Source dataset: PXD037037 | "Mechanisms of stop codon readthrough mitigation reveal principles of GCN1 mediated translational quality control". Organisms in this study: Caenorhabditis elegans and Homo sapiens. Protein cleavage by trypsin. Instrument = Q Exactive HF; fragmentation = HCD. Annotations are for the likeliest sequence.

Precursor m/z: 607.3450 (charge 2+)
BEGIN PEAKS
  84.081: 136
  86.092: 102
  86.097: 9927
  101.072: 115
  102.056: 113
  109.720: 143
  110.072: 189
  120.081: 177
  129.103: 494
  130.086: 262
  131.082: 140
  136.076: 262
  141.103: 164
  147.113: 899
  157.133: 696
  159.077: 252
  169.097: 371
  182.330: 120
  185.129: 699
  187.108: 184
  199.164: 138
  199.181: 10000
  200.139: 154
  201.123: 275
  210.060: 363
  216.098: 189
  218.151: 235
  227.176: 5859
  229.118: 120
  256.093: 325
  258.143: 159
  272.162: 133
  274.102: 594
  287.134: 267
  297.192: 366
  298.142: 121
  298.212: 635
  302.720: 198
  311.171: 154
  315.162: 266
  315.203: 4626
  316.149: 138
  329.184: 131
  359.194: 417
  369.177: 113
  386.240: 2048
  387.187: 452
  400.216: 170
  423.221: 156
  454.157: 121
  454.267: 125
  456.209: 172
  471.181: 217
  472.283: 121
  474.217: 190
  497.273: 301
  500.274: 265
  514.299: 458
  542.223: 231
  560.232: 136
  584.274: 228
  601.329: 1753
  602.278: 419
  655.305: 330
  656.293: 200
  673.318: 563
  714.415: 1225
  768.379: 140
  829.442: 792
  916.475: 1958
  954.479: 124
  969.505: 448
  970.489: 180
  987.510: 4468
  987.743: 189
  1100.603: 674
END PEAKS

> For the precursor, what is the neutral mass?
That works out to 1212.675 Da: (m/z − 1.00728) × 2.

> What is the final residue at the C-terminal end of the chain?
Residue: lysine (K).

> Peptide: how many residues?
It has 12 residues.

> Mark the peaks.
147.113 -> y1 +K; 218.151 -> y2 +A; 315.203 -> y3 +P; 386.240 -> y4 +A; 514.299 -> y5 +Q; 601.329 -> y6 +S; 714.415 -> y7 +L; 829.442 -> y8 +D; 916.475 -> y9 +S; 987.510 -> y10 +A; 1100.603 -> y11 +L; 227.176 -> b2 +IL; 298.212 -> b3 +A; 500.274 -> b5 +SD; 129.103 -> y1-H2O; 130.086 -> y1-NH3; 200.139 -> y2-H2O; 201.123 -> y2-NH3; 297.192 -> y3-H2O; 497.273 -> y5-NH3; 969.505 -> y10-H2O; 970.489 -> y10-NH3; 199.181 -> a2; 131.082 -> AS-CO internal; 141.103 -> AP-CO internal; 157.133 -> LA-CO internal; 159.077 -> AS internal; 169.097 -> AP internal; 185.129 -> LA internal; 216.098 -> SQ internal; 229.118 -> DL internal; 256.093 -> ASD-H2O internal; 272.162 -> LAS internal; 274.102 -> ASD internal; 287.134 -> SQA internal; 298.142 -> SDL-H2O internal; 311.171 -> LSQ-H2O internal; 316.149 -> SDL internal; 329.184 -> LSQ internal; 387.187 -> LASD internal; 84.081 -> immonium K-NH3; 86.097 -> immonium L/I; 101.072 -> immonium Q

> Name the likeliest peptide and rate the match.
ILASDLSQAPAK
Certainty: confident

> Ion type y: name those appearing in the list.
y1, y2, y3, y4, y5, y6, y7, y8, y9, y10 and y11.

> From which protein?
Dihydrolipoyllysine-residue acetyltransferase component of pyruvate dehydrogenase complex, mitochondrial (dlat-1, Q19749, Caenorhabditis elegans), residues 249 to 260.

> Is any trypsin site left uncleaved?
No site was missed.